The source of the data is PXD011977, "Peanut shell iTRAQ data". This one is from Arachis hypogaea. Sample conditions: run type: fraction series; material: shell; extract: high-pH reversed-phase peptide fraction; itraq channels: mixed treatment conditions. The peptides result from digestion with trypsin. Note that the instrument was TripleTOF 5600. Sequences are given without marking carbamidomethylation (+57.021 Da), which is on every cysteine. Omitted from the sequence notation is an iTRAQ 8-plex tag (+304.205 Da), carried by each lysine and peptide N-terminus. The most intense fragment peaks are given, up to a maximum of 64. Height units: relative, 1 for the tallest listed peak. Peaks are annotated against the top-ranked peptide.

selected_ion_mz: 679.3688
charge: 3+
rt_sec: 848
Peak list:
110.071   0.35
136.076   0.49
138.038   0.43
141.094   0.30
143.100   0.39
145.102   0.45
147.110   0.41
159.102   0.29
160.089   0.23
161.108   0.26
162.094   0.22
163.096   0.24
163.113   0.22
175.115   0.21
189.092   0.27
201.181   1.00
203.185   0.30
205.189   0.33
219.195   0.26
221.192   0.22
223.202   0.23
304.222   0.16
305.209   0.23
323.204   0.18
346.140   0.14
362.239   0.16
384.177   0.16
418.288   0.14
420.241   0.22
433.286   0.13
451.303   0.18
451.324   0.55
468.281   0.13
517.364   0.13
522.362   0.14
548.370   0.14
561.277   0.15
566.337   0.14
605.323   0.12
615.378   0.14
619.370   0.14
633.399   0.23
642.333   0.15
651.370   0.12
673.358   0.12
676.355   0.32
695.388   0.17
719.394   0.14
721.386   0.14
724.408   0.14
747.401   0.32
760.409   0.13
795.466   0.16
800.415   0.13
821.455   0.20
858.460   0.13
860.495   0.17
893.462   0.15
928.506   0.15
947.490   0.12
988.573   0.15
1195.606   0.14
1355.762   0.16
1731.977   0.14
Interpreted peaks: 420.241 b1, 451.324 y1, 522.362 y2, 605.323 b3, 676.355 b4, 724.408 y4, 747.401 b5, 821.455 y5, 860.495 b6
Peptide call: DANAALQINPDSAK
Certainty: 0.90
Modified residues: only the fixed ones; Theoretical neutral mass: 2035.1159 Da; Precursor error: -15.4 ppm; Cleavages seen: 9 of 13; Precursor neutral mass: 2035.085 Da; Order not shown by the fragments: A2-N3, Q7-N9, D11-S12